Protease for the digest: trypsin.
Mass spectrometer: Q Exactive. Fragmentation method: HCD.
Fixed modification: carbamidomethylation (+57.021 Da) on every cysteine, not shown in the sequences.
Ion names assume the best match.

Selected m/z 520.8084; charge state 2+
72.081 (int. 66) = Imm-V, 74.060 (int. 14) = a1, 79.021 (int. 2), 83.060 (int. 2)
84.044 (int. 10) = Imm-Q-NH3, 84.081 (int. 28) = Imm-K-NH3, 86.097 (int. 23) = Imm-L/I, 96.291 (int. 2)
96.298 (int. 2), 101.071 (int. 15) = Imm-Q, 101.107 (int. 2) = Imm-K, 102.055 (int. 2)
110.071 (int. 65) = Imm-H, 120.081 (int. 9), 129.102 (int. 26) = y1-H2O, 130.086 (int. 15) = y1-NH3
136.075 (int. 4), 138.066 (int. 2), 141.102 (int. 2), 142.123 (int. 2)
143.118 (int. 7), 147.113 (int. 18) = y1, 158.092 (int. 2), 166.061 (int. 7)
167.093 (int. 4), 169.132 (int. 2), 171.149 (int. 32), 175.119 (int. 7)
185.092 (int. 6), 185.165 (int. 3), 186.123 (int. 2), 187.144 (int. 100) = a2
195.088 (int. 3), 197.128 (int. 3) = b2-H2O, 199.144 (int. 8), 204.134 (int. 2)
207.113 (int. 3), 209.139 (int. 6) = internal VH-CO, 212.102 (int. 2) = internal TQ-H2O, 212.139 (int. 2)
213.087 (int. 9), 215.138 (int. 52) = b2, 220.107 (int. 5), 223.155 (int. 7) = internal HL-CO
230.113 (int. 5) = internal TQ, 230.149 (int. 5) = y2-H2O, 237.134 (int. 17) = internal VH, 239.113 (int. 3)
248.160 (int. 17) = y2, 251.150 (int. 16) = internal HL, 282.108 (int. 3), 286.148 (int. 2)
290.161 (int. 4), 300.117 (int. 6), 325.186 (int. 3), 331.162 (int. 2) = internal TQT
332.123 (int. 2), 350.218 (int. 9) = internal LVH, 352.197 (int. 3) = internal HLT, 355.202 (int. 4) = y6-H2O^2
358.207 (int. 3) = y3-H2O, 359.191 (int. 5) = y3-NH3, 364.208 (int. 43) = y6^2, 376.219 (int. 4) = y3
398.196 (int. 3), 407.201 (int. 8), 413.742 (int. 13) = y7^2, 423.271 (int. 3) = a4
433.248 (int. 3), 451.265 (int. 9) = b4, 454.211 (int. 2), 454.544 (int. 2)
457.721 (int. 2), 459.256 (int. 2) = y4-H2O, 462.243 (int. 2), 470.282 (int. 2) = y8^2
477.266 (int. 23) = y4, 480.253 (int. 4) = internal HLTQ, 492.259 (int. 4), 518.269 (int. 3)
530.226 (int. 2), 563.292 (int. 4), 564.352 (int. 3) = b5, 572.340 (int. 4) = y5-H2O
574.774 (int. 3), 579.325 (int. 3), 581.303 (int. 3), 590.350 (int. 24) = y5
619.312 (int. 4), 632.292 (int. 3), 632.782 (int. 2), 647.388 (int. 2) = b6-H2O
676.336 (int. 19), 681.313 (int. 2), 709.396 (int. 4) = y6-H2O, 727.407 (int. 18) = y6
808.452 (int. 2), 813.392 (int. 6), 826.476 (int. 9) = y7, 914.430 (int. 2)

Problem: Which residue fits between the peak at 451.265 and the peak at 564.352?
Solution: The distance between the peaks is 113.087, which fits the residue mass of leucine or isoleucine (L/I), 113.084.

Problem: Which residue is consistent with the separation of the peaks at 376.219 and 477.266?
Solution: The peaks are 101.047 apart, matching threonine (T) with residue mass 101.048.

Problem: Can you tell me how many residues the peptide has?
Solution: Residues: 9.

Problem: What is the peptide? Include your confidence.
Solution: TLVHLTQTK [0.99]

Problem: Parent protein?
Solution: PEP-dependent dihydroxyacetone kinase, phosphoryl donor subunit DhaM (dhaM, P37349), residues 379 to 387.

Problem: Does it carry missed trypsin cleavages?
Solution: Missed sites: 0.